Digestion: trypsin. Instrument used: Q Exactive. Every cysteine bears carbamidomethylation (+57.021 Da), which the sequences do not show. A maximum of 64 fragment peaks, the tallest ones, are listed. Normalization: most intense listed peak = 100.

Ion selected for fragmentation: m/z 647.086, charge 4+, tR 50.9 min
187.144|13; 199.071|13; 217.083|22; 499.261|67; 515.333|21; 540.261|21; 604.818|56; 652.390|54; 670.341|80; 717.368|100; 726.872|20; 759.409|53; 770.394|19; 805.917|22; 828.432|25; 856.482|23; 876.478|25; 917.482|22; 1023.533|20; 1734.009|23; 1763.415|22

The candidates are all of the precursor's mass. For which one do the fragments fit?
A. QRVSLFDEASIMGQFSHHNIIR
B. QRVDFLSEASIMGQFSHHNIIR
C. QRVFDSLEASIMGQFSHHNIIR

Selected: B, QRVDFLSEASIMGQFSHHNIIR.

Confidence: confident, 99%
Interpreted peaks: int. SE-18 at 199.07; int. SE at 217.08; b4 at 499.26; y4 at 515.33; y10^2 at 604.82; y5 at 652.39; y11^2 at 670.34; y12^2 at 726.87; b6 at 759.41; y13^2 at 770.39; y14^2 at 805.92; b7-18 at 828.43; y7 at 876.48; y8 at 1023.53